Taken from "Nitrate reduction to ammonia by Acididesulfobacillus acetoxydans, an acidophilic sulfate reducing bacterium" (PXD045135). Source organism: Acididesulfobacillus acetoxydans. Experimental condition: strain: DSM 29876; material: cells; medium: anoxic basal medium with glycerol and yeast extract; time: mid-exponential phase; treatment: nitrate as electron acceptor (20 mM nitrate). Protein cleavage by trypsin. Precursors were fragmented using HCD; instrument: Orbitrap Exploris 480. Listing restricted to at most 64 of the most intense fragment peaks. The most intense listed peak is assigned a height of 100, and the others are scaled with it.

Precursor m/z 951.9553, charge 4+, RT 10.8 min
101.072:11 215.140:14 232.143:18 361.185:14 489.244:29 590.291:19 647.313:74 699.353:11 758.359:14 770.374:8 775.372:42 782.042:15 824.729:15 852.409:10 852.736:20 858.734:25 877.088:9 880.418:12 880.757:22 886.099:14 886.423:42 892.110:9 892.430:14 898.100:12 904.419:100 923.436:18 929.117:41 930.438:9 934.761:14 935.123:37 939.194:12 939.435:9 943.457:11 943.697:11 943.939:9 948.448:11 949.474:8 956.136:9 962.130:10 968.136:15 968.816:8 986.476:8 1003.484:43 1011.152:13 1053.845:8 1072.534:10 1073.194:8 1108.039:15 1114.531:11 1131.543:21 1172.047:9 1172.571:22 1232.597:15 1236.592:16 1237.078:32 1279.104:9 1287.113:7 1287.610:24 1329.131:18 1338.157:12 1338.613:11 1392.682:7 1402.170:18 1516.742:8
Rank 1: ELGGNGRKEAGQAQMNKGAGTSAEETTQVEQGTGAEGR (prob. 90%)
Calculated mass: 3803.7729 Da
Mass error: +5.0 ppm
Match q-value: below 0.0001
Organism: Acididesulfobacillus acetoxydans
Neutral mass: 3803.792 Da
Residues whose order the peaks leave open: E1-A19, G20-E25, G34-A35, G37-R38
What each peak is: 232.143 y2 +GR | 361.185 y3 +E | 489.244 y5 +GA | 590.291 y6 +T | 647.313 y7 +G | 775.372 y8 +Q | 904.419 y9 +E | 1003.484 y10 +V | 1131.543 y11 +Q | 1232.597 y12 +T | 949.474 b19 2+ | 1236.592 b25 2+ | 824.729 b25 3+ | 1287.113 b26 2+ +T | 1114.531 y11-NH3 | 1329.131 b27-NH3 2+ | 215.140 a2 | 101.072 immonium Q